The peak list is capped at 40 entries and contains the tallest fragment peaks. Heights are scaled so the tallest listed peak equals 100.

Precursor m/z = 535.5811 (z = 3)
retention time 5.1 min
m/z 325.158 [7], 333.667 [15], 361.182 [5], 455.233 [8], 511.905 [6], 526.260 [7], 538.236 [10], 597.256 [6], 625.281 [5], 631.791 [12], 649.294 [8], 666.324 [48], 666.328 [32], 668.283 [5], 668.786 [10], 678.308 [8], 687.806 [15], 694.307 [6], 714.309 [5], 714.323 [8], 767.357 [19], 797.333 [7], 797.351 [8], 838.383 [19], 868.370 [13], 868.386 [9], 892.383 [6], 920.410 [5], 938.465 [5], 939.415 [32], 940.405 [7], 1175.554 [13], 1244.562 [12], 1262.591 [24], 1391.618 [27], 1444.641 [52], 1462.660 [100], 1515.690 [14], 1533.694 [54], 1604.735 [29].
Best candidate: AAAESHTVGDPNGNHK
ID confidence: 99%
Not ruled out: none found
Modifications: none
Theoretical neutral mass: 1603.7339 Da
Precursor error: -7.7 ppm
Intensity explained: 75%
Bond coverage: 9 of 15
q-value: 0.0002
Protein: Aldehyde dehydrogenase (CC_0419, Q9AB15)
Protein positions: 301-316
Measured neutral mass: 1603.721 Da
Peak annotations: y4 455.233; y6 666.328; y6++ 333.667; y8 838.383; y11 1175.554; y12 1262.591; y12++ 631.791; y13 1391.618; y14 1462.660; y15 1533.694; y15+++ 511.905; b7 668.283; b8 767.357; b10 939.415; y6-NH3 649.294; y6-NH3++ 325.158; y9-NH3 920.410; y12-H2O 1244.562; y13-NH3++ 687.806; y14-H2O 1444.641; y15-H2O 1515.690; precursor 1604.735

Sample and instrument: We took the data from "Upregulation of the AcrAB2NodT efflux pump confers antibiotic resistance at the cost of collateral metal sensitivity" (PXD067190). The analysed material came from Caulobacter vibrioides. Experimental condition: material: whole cells (total protein fraction). The peptides come from proteins digested with trypsin. Mass spectrometer: timsTOF Pro.